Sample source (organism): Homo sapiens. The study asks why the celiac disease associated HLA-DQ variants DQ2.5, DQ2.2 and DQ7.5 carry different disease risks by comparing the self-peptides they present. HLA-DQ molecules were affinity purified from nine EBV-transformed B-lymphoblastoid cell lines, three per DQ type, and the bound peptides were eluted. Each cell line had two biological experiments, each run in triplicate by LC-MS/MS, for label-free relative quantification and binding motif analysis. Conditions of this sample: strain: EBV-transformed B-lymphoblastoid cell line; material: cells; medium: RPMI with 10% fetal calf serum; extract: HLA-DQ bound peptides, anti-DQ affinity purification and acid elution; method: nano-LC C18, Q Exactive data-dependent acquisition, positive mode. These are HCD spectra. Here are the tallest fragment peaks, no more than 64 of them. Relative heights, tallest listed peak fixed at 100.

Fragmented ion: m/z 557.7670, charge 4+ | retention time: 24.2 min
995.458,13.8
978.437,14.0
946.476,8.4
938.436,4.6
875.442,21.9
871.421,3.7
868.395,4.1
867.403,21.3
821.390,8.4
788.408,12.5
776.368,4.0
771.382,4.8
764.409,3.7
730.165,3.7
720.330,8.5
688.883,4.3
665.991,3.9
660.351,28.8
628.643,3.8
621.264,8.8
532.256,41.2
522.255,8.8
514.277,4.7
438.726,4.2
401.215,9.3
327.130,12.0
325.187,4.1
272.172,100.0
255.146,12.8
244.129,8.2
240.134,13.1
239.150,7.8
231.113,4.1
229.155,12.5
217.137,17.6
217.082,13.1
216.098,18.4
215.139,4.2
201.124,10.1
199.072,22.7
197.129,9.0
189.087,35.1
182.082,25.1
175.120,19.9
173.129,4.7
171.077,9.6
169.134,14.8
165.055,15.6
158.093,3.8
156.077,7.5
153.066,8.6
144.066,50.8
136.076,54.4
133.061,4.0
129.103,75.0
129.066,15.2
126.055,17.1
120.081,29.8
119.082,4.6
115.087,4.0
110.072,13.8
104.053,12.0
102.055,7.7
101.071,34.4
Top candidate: DTQFVRFDSDAASQKMEPR
Assignment confidence: 99%
Alternative assignments: none
Chemical formula: C94H146N28O33S
Theoretical neutral mass: 2227.0328 Da
Error: +2.7 ppm
Share of listed intensity explained: 44%
Cleavages seen: 10 of 18
Fragment assignments:
995.458,13.8 unassigned
978.437,14.0 unassigned
946.476,8.4 y8
938.436,4.6 unassigned
875.442,21.9 y7
871.421,3.7 unassigned
868.395,4.1 unassigned
867.403,21.3 unassigned
821.390,8.4 unassigned
788.408,12.5 y6
776.368,4.0 unassigned
771.382,4.8 y6-17
764.409,3.7 unassigned
730.165,3.7 unassigned
720.330,8.5 unassigned
688.883,4.3 unassigned
665.991,3.9 unassigned
660.351,28.8 y5
628.643,3.8 y16(3+)
621.264,8.8 unassigned
532.256,41.2 y4
522.255,8.8 unassigned
514.277,4.7 unassigned
438.726,4.2 b7-18(2+)
401.215,9.3 y3
327.130,12.0 b3-18
325.187,4.1 unassigned
272.172,100.0 y2
255.146,12.8 y2-17
244.129,8.2 unassigned
240.134,13.1 unassigned
239.150,7.8 unassigned
231.113,4.1 unassigned
229.155,12.5 unassigned
217.137,17.6 unassigned
217.082,13.1 b2
216.098,18.4 unassigned
215.139,4.2 unassigned
201.124,10.1 unassigned
199.072,22.7 b2-18
197.129,9.0 unassigned
189.087,35.1 a2
182.082,25.1 unassigned
175.120,19.9 y1
173.129,4.7 unassigned
171.077,9.6 unassigned
169.134,14.8 unassigned
165.055,15.6 unassigned
158.093,3.8 y1-17
156.077,7.5 unassigned
153.066,8.6 unassigned
144.066,50.8 unassigned
136.076,54.4 unassigned
133.061,4.0 unassigned
129.103,75.0 unassigned
129.066,15.2 unassigned
126.055,17.1 unassigned
120.081,29.8 immonium F
119.082,4.6 unassigned
115.087,4.0 unassigned
110.072,13.8 unassigned
104.053,12.0 immonium M
102.055,7.7 immonium E
101.071,34.4 immonium Q